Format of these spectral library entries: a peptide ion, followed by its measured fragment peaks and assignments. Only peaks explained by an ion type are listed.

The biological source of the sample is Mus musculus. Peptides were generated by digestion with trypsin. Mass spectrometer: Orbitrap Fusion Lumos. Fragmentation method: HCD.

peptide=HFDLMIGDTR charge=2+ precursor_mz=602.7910
- m/z 120.081 intensité 178 [imm F]
- m/z 158.091 intensité 92 [y1-NH3]
- m/z 175.119 intensité 214 [y1]
- m/z 257.140 intensité 343 [a2]
- m/z 276.166 intensité 1000 [y2]
- m/z 285.133 intensité 464 [b2]
- m/z 644.282 intensité 147 [b5]
- m/z 692.342 intensité 207 [y6]
- m/z 805.425 intensité 273 [y7]
- m/z 920.445 intensité 854 [y8]
- m/z 929.421 intensité 170 [b8]
- m/z 1067.523 intensité 571 [y9]
Conf.: 99%

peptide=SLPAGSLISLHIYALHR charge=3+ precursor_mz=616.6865
- m/z 136.075 intensité 96 [imm Y]
- m/z 173.128 intensité 577 [a2]
- m/z 175.119 intensité 299 [y1]
- m/z 201.123 intensité 156 [b2]
- m/z 216.098 intensité 81 [internal-AGS]
- m/z 455.256 intensité 128 [y7²⁺]
- m/z 496.304 intensité 81 [y4]
- m/z 549.981 intensité 1000 [y15³⁺]
- m/z 555.317 intensité 78 [y9²⁺]
- m/z 611.861 intensité 90 [y10²⁺]
- m/z 659.364 intensité 197 [y5]
- m/z 740.424 intensité 662 [y13²⁺]
- m/z 772.447 intensité 201 [y6]
- m/z 775.941 intensité 367 [y14²⁺]
- m/z 824.474 intensité 439 [y15²⁺]
- m/z 909.501 intensité 230 [y7]
- m/z 1022.580 intensité 86 [y8]
- m/z 1109.616 intensité 143 [y9]
Conf.: 99%

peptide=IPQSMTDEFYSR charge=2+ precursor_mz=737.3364
- m/z 136.076 intensité 223 [imm Y]
- m/z 175.119 intensité 91 [y1]
- m/z 183.149 intensité 119 [a2]
- m/z 198.124 intensité 98 [internal-PQ-CO]
- m/z 211.143 intensité 93 [b2]
- m/z 226.119 intensité 406 [internal-PQ]
- m/z 233.091 intensité 100 [internal-YS-H2O]
- m/z 251.102 intensité 115 [internal-YS]
- m/z 262.151 intensité 54 [y2]
- m/z 313.150 intensité 100 [internal-PQS]
- m/z 425.213 intensité 83 [y3]
- m/z 572.281 intensité 96 [y4]
- m/z 623.261 intensité 125 [y10-H2O²⁺]
- m/z 671.789 intensité 159 [y11-H2O²⁺]
- m/z 672.284 intensité 271 [y11-NH3²⁺]
- m/z 680.796 intensité 1000 [y11²⁺]
- m/z 701.324 intensité 213 [y5]
- m/z 728.333 intensité 177 [prec-H2O²⁺]
- m/z 816.351 intensité 169 [y6]
- m/z 917.401 intensité 349 [y7]
- m/z 1048.440 intensité 261 [y8]
- m/z 1117.457 intensité 54 [y9-H2O]
- m/z 1135.473 intensité 1000 [y9]
- m/z 1245.527 intensité 42 [y10-H2O]
- m/z 1246.501 intensité 202 [y10-NH3]
- m/z 1263.531 intensité 429 [y10]
- m/z 1360.587 intensité 128 [y11]
Conf.: 99%